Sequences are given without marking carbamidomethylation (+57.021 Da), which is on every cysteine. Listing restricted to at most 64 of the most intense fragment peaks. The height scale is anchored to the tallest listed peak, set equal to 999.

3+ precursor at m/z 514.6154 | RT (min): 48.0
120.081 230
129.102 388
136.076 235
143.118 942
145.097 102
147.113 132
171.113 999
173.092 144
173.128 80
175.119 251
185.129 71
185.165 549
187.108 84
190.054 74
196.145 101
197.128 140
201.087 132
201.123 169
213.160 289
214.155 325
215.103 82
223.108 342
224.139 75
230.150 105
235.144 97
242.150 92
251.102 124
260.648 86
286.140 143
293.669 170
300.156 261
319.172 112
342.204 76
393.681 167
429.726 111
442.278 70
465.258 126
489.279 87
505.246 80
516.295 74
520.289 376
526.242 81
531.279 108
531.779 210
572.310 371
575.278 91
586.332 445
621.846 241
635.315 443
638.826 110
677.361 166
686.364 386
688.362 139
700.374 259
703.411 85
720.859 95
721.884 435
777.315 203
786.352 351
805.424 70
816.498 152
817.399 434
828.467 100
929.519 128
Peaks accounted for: y(1) +R at 175.119; y(3) +SG at 319.172; y(5) +GL at 489.279; y(6) +P at 586.332; y(6)^2+ at 293.669; y(7) +N at 700.374; y(8) +K at 828.467; y(9) +T at 929.519; y(9)^2+ at 465.258; y(11)^2+ +DV at 572.310; y(12)^2+ +V at 621.846; y(13)^2+ +E at 686.364; y(14)^2+ +A at 721.884; b(2) +VA at 171.113; b(3) +E at 300.156; y(13)-H2O^2+ at 677.361; a(2) at 143.118; int. AE-CO at 173.092; int. VT-CO at 173.128; int. VD-CO at 187.108; int. AE at 201.087; int. VT at 201.123; int. VD at 215.103; int. TK at 230.150
Top candidate: VAEVDVTKNPGLSGR
Match confidence: 0.99
Monoisotopic mass: 1540.8209 Da; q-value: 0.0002; Taxon: Pristionchus pacificus

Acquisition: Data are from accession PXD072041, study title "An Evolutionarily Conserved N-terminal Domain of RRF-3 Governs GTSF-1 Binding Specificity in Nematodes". The study covers Caenorhabditis briggsae and Pristionchus pacificus. The sample: material: whole animals (gravid adults); genotype: wild type; treatment: IgG control (rabbit IgG); time: adult; extract: immunoprecipitation. Proteins were cut into peptides with trypsin. Fragmentation by HCD; spectra measured on Q Exactive Plus.